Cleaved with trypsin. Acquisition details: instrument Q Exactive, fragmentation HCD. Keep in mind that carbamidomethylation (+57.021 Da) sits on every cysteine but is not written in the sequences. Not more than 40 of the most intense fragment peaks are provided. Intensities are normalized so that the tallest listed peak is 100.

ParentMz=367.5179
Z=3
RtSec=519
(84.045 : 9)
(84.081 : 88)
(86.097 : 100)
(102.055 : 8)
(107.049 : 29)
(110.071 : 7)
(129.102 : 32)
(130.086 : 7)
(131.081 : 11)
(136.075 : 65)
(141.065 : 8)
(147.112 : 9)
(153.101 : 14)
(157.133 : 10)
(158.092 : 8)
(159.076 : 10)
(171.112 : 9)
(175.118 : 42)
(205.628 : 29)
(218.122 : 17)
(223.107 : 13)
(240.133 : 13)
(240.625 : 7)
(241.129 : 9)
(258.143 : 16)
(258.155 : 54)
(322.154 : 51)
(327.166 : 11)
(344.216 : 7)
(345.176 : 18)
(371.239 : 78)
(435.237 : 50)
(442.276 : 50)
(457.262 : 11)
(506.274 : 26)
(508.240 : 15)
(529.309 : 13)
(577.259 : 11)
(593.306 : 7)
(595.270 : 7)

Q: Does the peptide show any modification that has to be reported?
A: Yes. Present: oxidation on M8.

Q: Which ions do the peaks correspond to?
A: 175.118 y1 +R | 322.154 y2 +M[Oxidation] | 435.237 y3 +L | 218.122 y3++ | 506.274 y4 +A | 593.306 y5 +S | 258.143 b2 +KE | 345.176 b3 +S | 508.240 b4 +Y | 595.270 b5 +S | 158.092 y1-NH3 | 258.155 y2-CH4SO | 371.239 y3-CH4SO | 442.276 y4-CH4SO | 529.309 y5-CH4SO | 240.133 b2-H2O | 327.166 b3-H2O | 577.259 b5-H2O | 131.081 internal SA-CO | 141.065 internal SA-H2O | 159.076 internal SA | 84.045 imm E-H2O | 84.081 imm K-NH3 | 86.097 imm L/I | 102.055 imm E | 136.075 imm Y

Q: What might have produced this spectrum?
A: KESYSALM[Oxidation]R
Probability: 0.99

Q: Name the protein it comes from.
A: Plectin (Plec, Q9QXS1), residues 800 to 808.